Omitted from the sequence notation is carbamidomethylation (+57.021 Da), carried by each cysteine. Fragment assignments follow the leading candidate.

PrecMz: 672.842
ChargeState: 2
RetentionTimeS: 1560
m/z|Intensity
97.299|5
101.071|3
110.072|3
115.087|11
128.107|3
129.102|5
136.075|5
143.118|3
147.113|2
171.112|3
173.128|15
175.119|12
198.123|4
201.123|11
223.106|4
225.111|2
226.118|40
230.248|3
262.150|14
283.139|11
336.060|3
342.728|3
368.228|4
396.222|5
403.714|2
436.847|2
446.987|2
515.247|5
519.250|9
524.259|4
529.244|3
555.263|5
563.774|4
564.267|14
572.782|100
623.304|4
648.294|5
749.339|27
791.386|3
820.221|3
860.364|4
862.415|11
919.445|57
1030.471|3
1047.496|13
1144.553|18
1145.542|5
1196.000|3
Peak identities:
175.119,y1
262.150,y2
519.250,y4
648.294,y5
749.339,y6
862.415,y7
919.445,y8
1047.496,y9
524.259,y9 2+
1144.553,y10
572.782,y10 2+
623.304,y11 2+
201.123,b2
1030.471,y9-NH3
515.247,y9-H2O 2+
563.774,y10-H2O 2+
564.267,y10-NH3 2+
173.128,a2
143.118,internal GL-CO
171.112,internal GL
198.123,internal PQ-CO
226.118,internal PQ
283.139,internal PQG
396.222,internal PQGL
101.071,immonium Q
What it could be:
  VTPQGLTEQESR (99%)
PTMs: none; Chemical formula: C55H93N17O22; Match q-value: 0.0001; Protein's organism: Toxoplasma gondii; Order not shown by the fragments: Q9-E10

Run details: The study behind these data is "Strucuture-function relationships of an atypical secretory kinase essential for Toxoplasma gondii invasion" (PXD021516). In terms of species, the sample is from Toxoplasma gondii GT1. Proteins were subjected to digestion with trypsin. Mass spectrometer used: Q Exactive Plus.